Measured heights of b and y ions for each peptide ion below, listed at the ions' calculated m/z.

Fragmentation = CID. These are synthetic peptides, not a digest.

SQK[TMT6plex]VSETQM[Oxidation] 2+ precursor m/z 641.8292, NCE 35
294.112 50 y(2)
395.159 110 y(3)
444.753 20 b(6)++
495.277 50 b(7)++
524.202 40 y(4)
534.284 70 y(7)++
559.306 420 b(8)++
573.356 120 b(3)
598.313 60 y(8)++
611.234 999 y(5)
672.424 170 b(4)
710.303 100 y(6)
759.456 90 b(5)
888.499 210 b(6)
989.547 150 b(7)
1067.560 30 y(7)
1117.605 130 b(8)

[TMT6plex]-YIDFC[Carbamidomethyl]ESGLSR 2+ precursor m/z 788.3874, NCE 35
262.151 10 y(2)
393.234 180 b(1)
432.257 20 y(4)
478.219 70 y(8)++
506.318 130 b(2)
519.289 230 y(5)
592.274 30 y(10)++
621.345 949 b(3)
648.331 60 y(6)
768.413 120 b(4)
808.362 80 y(7)
928.444 70 b(5)
955.430 999 y(8)
1057.486 190 b(6)
1070.457 190 y(9)
1144.518 60 b(7)
1183.541 210 y(10)
1201.540 90 b(8)
1314.624 60 b(9)
1401.656 60 b(10)

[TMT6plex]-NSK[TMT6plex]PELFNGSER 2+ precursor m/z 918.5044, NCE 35
304.162 10 y(2)
344.213 70 b(1)
411.709 10 y(7)++
431.245 60 b(2)
448.215 120 y(4)
562.258 70 y(5)
564.345 50 b(6)++
637.879 120 b(7)++
694.901 130 b(8)++
703.385 110 y(10)++
709.326 230 y(6)
723.411 130 b(9)++
746.901 140 y(11)++
766.927 100 b(10)++
788.503 829 b(3)
822.410 699 y(7)
831.449 310 b(11)++
885.556 120 b(4)
951.453 40 y(8)
1014.598 420 b(5)
1048.506 999 y(9)
1127.682 140 b(6)
1274.751 60 b(7)
1388.794 100 b(8)
1405.764 90 y(10)
1445.815 20 b(9)
1492.796 110 y(11)
1532.847 40 b(10)
1661.890 330 b(11)

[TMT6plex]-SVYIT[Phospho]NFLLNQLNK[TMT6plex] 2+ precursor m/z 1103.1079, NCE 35
317.202 10 b(1)
376.276 220 y(1)
416.271 210 b(2)
490.319 110 y(2)
536.340 30 y(7)++
579.334 270 b(3)
603.403 230 y(3)
692.418 440 b(4)
731.461 190 y(4)
757.402 160 y(10)++
813.945 460 y(11)++
845.504 250 y(5)
873.432 90 b(5)
895.476 150 y(12)++
945.010 60 y(13)++
958.588 410 y(6)
987.475 549 b(6)
1071.672 999 y(7)
1134.543 70 b(7)
1218.741 240 y(8)
1247.627 40 b(8)
1332.784 529 y(9)
1360.712 150 b(9)
1474.754 110 b(10)
1513.798 150 y(10)
1602.813 20 b(11)
1626.882 60 y(11)
1715.897 30 b(12)
1789.945 40 y(12)
1829.940 30 b(13)
1889.014 40 y(13)

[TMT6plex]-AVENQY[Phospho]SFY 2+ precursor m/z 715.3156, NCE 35
301.207 46 b(1)
329.150 415 y(2)
400.276 92 b(2)
416.182 184 y(3)
529.318 200 b(3)
643.361 277 b(4)
659.211 231 y(4)
771.420 369 b(5)
787.270 77 y(5)
901.313 108 y(6)
1014.450 599 b(6)
1030.355 46 y(7)
1101.482 999 b(7)
1129.424 31 y(8)
1248.550 277 b(8)

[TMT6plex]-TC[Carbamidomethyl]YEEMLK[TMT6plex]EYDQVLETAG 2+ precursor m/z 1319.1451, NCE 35
654.312 20 b(3)
783.354 70 b(4)
821.915 60 b(9)++
903.446 70 b(10)++
912.397 110 b(5)
960.960 999 b(11)++
1024.989 370 b(12)++
1043.438 80 b(6)
1074.523 829 b(13)++
1131.065 669 b(14)++
1156.522 90 b(7)
1195.587 779 b(15)++
1246.110 180 b(16)++
1281.629 180 b(17)++
1481.769 40 y(11)
1513.780 70 b(8)
1594.853 20 y(12)
1642.822 50 b(9)
1725.893 20 y(13)
1805.885 30 b(10)
1854.936 20 y(14)
1920.912 70 b(11)

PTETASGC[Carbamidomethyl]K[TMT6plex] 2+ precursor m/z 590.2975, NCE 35
199.108 40 b(2)
328.150 120 b(3)
340.684 40 y(4)++
376.276 330 y(1)
426.726 50 y(6)++
429.198 120 b(4)
491.247 100 y(7)++
500.235 230 b(5)
536.306 270 y(2)
541.771 100 y(8)++
593.328 10 y(3)
644.289 30 b(7)
680.360 999 y(4)
751.397 370 y(5)
804.319 50 b(8)
852.445 270 y(6)
981.487 140 y(7)
1082.535 30 y(8)

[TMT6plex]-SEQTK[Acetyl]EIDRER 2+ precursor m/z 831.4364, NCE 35
304.162 130 y(2)
317.202 30 b(1)
344.690 10 y(5)++
446.245 180 b(2)
460.263 420 y(3)
487.753 30 b(6)++
544.788 10 y(8)++
574.303 110 b(3)
575.290 20 y(4)
601.809 20 b(8)++
608.818 90 y(9)++
673.339 30 y(10)++
675.351 60 b(4)
679.859 110 b(9)++
688.374 110 y(5)
744.381 659 b(10)++
817.416 30 y(6)
845.457 90 b(5)
974.499 290 b(6)
987.522 30 y(7)
1087.583 90 b(7)
1088.569 60 y(8)
1202.610 999 b(8)
1216.628 50 y(9)
1345.671 10 y(10)
1358.711 20 b(9)
1487.754 210 b(10)

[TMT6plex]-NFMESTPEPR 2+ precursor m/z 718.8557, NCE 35
272.172 609 y(2)
344.213 110 b(1)
473.719 30 y(8)++
491.282 130 b(2)
498.267 120 y(4)
547.253 20 y(9)++
599.315 60 y(5)
622.322 130 b(3)
686.347 999 y(6)
751.365 350 b(4)
815.389 90 y(7)
838.397 130 b(5)
939.444 330 b(6)
946.430 140 y(8)
1036.497 10 b(7)
1093.498 120 y(9)
1165.540 859 b(8)
1262.592 40 b(9)

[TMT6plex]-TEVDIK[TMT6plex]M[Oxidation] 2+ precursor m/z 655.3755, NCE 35
331.218 60 b(1)
376.215 20 y(4)++
425.749 10 y(5)++
460.260 190 b(2)
490.270 210 y(6)++
523.311 120 y(2)
559.329 190 b(3)
572.853 999 b(6)++
636.395 370 y(3)
674.356 749 b(4)
751.422 80 y(4)
787.440 100 b(5)
850.491 100 y(5)
979.533 50 y(6)

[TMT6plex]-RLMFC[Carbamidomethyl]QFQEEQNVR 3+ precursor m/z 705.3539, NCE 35
250.181 30 b(2)++
258.648 20 y(4)++
274.187 50 y(2)
315.702 30 b(3)++
386.271 50 b(1)
388.230 100 y(3)
389.236 90 b(4)++
451.720 20 y(7)++
469.251 250 b(5)++
499.355 110 b(2)
516.289 430 y(4)
525.254 40 y(8)++
533.280 869 b(6)++
589.283 10 y(9)++
606.815 579 b(7)++
630.396 80 b(3)
645.331 569 y(5)
669.299 100 y(10)++
670.844 999 b(8)++
735.365 819 b(9)++
742.833 10 y(11)++
774.374 769 y(6)
777.464 120 b(4)
799.886 689 b(10)++
808.353 70 y(12)++
863.916 370 b(11)++
864.895 90 y(13)++
902.433 549 y(7)
920.937 529 b(12)++
937.495 60 b(5)
970.471 330 b(13)++
1049.501 470 y(8)
1065.553 180 b(6)
1177.560 90 y(9)
1212.622 110 b(7)
1337.590 30 y(10)
1340.681 30 b(8)
1484.659 20 y(11)
1598.766 20 b(10)

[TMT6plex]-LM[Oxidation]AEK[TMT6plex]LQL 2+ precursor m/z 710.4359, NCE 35
343.254 300 b(1)
490.290 80 b(2)
524.317 270 b(5)++
561.327 140 b(3)
580.859 569 b(6)++
644.889 999 b(7)++
690.369 160 b(4)
730.502 280 y(4)
859.545 130 y(5)
930.582 200 y(6)
1047.627 20 b(5)
1077.618 200 y(7)
1160.711 40 b(6)

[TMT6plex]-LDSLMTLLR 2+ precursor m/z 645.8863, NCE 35
288.203 20 y(2)
343.254 120 b(1)
401.287 30 y(3)
458.281 739 b(2)
502.335 60 y(4)
545.313 120 b(3)
633.375 70 y(5)
658.397 280 b(4)
746.459 80 y(6)
789.438 310 b(5)
833.491 999 y(7)
890.485 320 b(6)
948.518 400 y(8)
1003.570 320 b(7)
1116.654 270 b(8)